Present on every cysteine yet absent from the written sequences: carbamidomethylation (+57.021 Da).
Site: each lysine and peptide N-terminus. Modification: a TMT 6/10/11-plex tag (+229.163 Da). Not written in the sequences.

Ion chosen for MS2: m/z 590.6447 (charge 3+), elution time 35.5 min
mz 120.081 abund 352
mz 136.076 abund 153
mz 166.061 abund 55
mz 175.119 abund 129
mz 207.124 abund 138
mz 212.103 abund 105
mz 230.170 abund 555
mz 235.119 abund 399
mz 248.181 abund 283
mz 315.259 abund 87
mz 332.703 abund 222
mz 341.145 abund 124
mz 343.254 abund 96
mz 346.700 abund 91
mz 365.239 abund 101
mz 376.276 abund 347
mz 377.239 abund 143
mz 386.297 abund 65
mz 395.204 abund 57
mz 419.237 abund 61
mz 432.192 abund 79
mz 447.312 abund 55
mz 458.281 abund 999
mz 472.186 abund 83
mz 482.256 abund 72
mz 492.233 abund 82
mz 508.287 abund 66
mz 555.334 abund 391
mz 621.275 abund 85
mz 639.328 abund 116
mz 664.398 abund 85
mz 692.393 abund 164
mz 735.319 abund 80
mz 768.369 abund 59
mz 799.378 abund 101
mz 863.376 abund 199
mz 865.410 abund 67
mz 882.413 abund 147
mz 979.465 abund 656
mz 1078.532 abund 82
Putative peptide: IDPHVPNEMLYGR
Certainty: 99%
Chemical formula: C76[13C]4H125N20[15N]O22S; Calculated mass: 1768.9133 Da; Mass error: -0.6 ppm; Intensity explained: 66%; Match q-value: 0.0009; From protein: Glutathione S-transferase LANCL1 (Lancl1, Q9QX69); Location: 143-155; Organism: Rattus norvegicus; Measured neutral mass: 1768.912 Da; Residues whose order the peaks leave open: Y11-G12
Ion assignments:
m/z 136.076: immonium Y
m/z 175.119: y1
m/z 207.124: PH-CO internal
m/z 212.103: PN internal
m/z 230.170: intact tag
m/z 235.119: PH internal
m/z 315.259: a1
m/z 341.145: PNE internal
m/z 343.254: b1
m/z 346.700: b4 2+
m/z 395.204: y3
m/z 458.281: b2
m/z 472.186: PNEM internal
m/z 508.287: y4
m/z 555.334: b3
m/z 639.328: y5
m/z 664.398: a4
m/z 692.393: b4
m/z 768.369: y6
m/z 882.413: y7
m/z 979.465: y8
m/z 1078.532: y9

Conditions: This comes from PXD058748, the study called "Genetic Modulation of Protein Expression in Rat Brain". Source organism: Rattus norvegicus. Experimental condition: material: whole brain. The proteins had been digested by trypsin. The instrument was Orbitrap Fusion, and the fragmentation method was HCD.